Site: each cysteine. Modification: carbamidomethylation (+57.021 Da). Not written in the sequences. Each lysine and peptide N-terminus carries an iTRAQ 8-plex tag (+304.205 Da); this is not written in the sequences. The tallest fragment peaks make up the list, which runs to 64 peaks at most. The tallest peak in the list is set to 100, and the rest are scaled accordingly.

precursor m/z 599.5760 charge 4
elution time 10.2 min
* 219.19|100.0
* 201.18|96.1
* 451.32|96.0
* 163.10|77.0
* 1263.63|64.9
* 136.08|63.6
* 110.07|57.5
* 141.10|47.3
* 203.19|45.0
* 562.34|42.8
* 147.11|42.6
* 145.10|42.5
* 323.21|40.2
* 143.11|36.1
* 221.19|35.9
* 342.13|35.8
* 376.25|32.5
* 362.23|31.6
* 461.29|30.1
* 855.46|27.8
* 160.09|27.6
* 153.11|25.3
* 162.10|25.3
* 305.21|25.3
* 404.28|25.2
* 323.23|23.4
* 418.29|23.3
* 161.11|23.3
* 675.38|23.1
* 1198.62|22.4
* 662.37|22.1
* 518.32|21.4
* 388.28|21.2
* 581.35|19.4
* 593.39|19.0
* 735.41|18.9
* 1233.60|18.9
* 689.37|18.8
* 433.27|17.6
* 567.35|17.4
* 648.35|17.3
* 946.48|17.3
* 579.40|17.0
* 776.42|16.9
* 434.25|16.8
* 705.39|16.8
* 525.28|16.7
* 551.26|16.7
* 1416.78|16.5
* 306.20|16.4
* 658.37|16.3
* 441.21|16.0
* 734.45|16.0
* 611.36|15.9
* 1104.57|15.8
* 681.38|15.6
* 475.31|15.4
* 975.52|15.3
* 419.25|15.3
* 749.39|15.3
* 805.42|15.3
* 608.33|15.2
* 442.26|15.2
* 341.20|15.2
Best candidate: VNHEAHGVDIPEDVQK
Confidence in the match: high
Close rivals: none
Calculated monoisotopic mass: 2394.2753 Da | Error: -0.2 ppm | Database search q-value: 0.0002 | Neutral mass: 2394.275 Da
Explained peaks:
* 219.19|100.0 (none)
* 201.18|96.1 (none)
* 451.32|96.0 (y1)
* 163.10|77.0 (none)
* 1263.63|64.9 (b9)
* 136.08|63.6 (none)
* 110.07|57.5 (immonium H)
* 141.10|47.3 (none)
* 203.19|45.0 (none)
* 562.34|42.8 (y2-17)
* 147.11|42.6 (none)
* 145.10|42.5 (none)
* 323.21|40.2 (none)
* 143.11|36.1 (none)
* 221.19|35.9 (none)
* 342.13|35.8 (none)
* 376.25|32.5 (none)
* 362.23|31.6 (none)
* 461.29|30.1 (none)
* 855.46|27.8 (b5)
* 160.09|27.6 (none)
* 153.11|25.3 (none)
* 162.10|25.3 (none)
* 305.21|25.3 (none)
* 404.28|25.2 (b1)
* 323.23|23.4 (none)
* 418.29|23.3 (none)
* 161.11|23.3 (none)
* 675.38|23.1 (none)
* 1198.62|22.4 (none)
* 662.37|22.1 (none)
* 518.32|21.4 (b2)
* 388.28|21.2 (none)
* 581.35|19.4 (none)
* 593.39|19.0 (none)
* 735.41|18.9 (none)
* 1233.60|18.9 (none)
* 689.37|18.8 (none)
* 433.27|17.6 (none)
* 567.35|17.4 (none)
* 648.35|17.3 (none)
* 946.48|17.3 (none)
* 579.40|17.0 (none)
* 776.42|16.9 (none)
* 434.25|16.8 (none)
* 705.39|16.8 (none)
* 525.28|16.7 (b7^2)
* 551.26|16.7 (none)
* 1416.78|16.5 (none)
* 306.20|16.4 (none)
* 658.37|16.3 (none)
* 441.21|16.0 (none)
* 734.45|16.0 (none)
* 611.36|15.9 (none)
* 1104.57|15.8 (none)
* 681.38|15.6 (none)
* 475.31|15.4 (none)
* 975.52|15.3 (none)
* 419.25|15.3 (none)
* 749.39|15.3 (none)
* 805.42|15.3 (none)
* 608.33|15.2 (none)
* 442.26|15.2 (none)
* 341.20|15.2 (none)

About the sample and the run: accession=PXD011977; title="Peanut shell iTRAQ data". The sample analysed here came from Arachis hypogaea. Sample details: run type: fraction series; material: shell; extract: high-pH reversed-phase peptide fraction; itraq channels: mixed treatment conditions. Digestion of the proteins employed trypsin. MS instrument: TripleTOF 5600.